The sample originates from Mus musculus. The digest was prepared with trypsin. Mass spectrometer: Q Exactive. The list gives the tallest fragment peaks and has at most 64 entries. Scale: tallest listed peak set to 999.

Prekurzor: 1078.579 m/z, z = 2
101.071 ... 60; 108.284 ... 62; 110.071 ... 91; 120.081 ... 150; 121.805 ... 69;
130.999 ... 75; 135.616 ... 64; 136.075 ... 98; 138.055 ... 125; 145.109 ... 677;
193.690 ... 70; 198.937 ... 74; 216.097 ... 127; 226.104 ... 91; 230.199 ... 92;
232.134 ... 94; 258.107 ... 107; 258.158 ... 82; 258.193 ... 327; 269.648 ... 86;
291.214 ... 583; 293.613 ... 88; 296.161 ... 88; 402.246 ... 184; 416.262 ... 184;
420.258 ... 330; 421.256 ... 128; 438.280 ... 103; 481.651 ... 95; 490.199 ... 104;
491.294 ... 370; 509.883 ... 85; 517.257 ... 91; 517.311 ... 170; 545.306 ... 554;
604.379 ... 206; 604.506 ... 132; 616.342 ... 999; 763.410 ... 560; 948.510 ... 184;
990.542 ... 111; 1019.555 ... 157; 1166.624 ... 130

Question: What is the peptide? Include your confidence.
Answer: [iTRAQ4plex]-ITGEAFVQFASQELAEK[iTRAQ4plex], 0.99

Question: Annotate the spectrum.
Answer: 291.214 (y1+), 420.258 (y2+), 491.294 (y3+), 604.379 (y4+), 948.510 (y7+), 1019.555 (y8+), 1166.624 (y9+), 258.193 (b1+), 416.262 (b3+), 545.306 (b4+), 616.342 (b5+), 763.410 (b6+), 990.542 (b8+), 402.246 (y2-H2O+), 230.199 (a1+), 517.311 (a4+), 216.097 (internal SQ), 258.107 (internal QE), 101.071 (Q immonium), 120.081 (F immonium), 145.109 (intact tag)